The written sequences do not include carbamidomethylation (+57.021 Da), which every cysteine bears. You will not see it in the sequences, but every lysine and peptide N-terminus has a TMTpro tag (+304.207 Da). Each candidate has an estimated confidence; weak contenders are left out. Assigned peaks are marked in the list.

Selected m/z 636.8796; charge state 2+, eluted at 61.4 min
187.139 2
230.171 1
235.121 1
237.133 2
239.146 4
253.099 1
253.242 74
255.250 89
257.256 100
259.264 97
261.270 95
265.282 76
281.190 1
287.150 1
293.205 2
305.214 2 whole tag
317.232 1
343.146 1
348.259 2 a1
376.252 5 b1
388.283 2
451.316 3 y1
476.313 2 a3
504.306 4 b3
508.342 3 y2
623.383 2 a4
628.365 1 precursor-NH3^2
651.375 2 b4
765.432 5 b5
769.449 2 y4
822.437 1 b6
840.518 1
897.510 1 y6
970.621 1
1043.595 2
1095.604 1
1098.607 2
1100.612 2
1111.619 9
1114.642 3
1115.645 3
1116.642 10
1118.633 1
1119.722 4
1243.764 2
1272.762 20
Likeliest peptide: AGAFNGK (prob. 60%)

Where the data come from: Source species: Cricetulus griseus. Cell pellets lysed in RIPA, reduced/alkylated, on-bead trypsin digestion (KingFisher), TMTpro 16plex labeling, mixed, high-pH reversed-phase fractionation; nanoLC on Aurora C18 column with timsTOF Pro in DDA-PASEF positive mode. The sample: run type: fraction series; strain: CHO-K1 GS; material: cells; extract: tryptic peptides, high pH reversed-phase fraction; fraction: fraction 3. Peptides were generated by digestion with trypsin. Instrument for these spectra: timsTOF Pro.